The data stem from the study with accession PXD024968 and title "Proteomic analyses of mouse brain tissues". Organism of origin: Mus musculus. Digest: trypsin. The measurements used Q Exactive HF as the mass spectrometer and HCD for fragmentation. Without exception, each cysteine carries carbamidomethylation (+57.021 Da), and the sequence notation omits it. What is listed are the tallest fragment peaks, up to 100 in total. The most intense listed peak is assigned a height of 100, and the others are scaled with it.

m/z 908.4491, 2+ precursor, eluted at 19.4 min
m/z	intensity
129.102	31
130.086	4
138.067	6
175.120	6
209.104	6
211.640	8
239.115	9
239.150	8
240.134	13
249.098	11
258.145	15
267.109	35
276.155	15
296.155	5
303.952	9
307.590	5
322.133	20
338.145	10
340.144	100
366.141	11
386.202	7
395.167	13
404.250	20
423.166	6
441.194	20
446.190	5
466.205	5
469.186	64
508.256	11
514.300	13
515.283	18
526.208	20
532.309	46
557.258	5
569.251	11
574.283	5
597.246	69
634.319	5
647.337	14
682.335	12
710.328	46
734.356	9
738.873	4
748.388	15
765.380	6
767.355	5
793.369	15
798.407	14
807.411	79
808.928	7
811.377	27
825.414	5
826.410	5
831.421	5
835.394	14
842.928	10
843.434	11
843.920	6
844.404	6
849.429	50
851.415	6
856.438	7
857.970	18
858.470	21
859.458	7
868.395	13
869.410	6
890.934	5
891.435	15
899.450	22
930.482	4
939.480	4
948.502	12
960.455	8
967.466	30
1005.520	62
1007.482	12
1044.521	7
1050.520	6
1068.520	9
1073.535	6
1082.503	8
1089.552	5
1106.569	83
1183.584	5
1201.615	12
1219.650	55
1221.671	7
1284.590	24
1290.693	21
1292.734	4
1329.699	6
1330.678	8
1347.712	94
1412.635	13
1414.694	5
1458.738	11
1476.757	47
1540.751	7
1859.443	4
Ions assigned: 276.16 is y2, 404.25 is y3, 532.31 is y4, 647.34 is y5, 748.39 is y6, 849.43 is y7, 948.50 is y8, 1005.52 is y9, 1106.57 is y10, 1219.65 is y11, 1290.69 is y12, 1347.71 is y13, 1476.76 is y14, 738.87 is y14++, 807.41 is y15++, 842.93 is y16++, 340.14 is b3, 469.19 is b4, 526.21 is b5, 597.25 is b6, 710.33 is b7, 811.38 is b8, 868.40 is b9, 967.47 is b10, 1068.52 is b11, 1284.59 is b13, 1412.64 is b14, 1540.75 is b15, 835.39 is b16++, 129.10 is y1-H2O, 130.09 is y1-NH3, 258.15 is y2-H2O, 514.30 is y4-H2O, 515.28 is y4-NH3, 831.42 is y7-H2O, 930.48 is y8-H2O, 1089.55 is y10-NH3, 1329.70 is y13-H2O, 1330.68 is y13-NH3, 1458.74 is y14-H2O, 798.41 is y15-H2O++, 322.13 is b3-H2O, 793.37 is b8-H2O, 441.19 is a4, 569.25 is a6, 682.34 is a7, 899.45 is precursor-H2O++, 209.10 is internal-AH, 239.12 is internal-HE-CO, 249.10 is internal-HE-H2O, 267.11 is internal-HE, 338.15 is internal-AHE, 386.20 is internal-QKE, 395.17 is internal-AHEG, 446.19 is internal-TTDQ, 843.43 is y16++ isotope
Best match: MAHEGALTGVTTDQKEK
Certainty: almost certain
PTMs: none; From protein: Titin (Ttn, A2ASS6); Residues: 1828-1844; Species: Mus musculus; Order not shown by the fragments: none